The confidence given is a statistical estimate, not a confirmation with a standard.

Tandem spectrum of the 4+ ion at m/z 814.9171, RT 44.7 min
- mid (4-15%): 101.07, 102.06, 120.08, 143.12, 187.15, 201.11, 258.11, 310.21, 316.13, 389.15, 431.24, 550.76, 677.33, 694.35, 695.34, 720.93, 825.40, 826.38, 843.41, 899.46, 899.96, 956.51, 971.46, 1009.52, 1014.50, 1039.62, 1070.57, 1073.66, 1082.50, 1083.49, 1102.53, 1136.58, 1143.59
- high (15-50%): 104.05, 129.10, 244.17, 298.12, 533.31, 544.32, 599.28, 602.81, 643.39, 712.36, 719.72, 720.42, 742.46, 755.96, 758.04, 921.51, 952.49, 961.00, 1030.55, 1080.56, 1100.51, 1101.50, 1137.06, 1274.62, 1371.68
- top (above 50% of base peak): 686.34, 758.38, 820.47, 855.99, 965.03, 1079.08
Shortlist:
- TAGPGNTLMQEPMSMAEAMRLPTVVVIQQR (prob. 0.99)
Modified residues: none; Precursor error: +4.8 ppm; Cleavages seen: 17 of 29; Residues the ladder does not order: T1-T7, M19-L21, P22-V24, Q28-R30
Annotated peaks: 101.07 = imm. Q | 102.06 = imm. E | 104.05 = imm. M | 258.11 = internal QE | 298.12 = internal PMS-H2O | 316.13 = internal PMS | 389.15 = internal MQE | 431.24 = y3+ | 544.32 = y4+ | 599.28 = b7+ | 643.39 = y5+ | 694.35 = b8-H2O+ | 695.34 = b8-NH3+ | 712.36 = b8+ | 719.72 = y19+++ | 720.42 = y12++ | 742.46 = y6+ | 755.96 = y13++ | 820.47 = y14++ | 825.40 = b9-H2O+ | 826.38 = b9-NH3+ | 843.41 = b9+ | 855.99 = y15++ | 921.51 = y16++ | 956.51 = y17-NH3++ | 965.03 = y17++ | 971.46 = b10+ | 1030.55 = y18++ | 1039.62 = y9+ | 1070.57 = y19-NH3++ | 1079.08 = y19++ | 1082.50 = b11-H2O+ | 1083.49 = b11-NH3+ | 1100.51 = b11+ | 1143.59 = y20++ | 1371.68 = y24-NH3++

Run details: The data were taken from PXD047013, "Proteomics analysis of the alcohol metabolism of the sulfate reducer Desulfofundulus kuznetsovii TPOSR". Species: Desulfofundulus sp. TPOSR. Sample details: strain: TPOSR (DSM 110707); genome: GCF_011393055.1; material: cells; treatment: lactate (20 mM) as electron donor; time: mid-exponential phase. Proteins were digested with trypsin. Mass spectrometer: Orbitrap Exploris 480. Fragmentation method: HCD.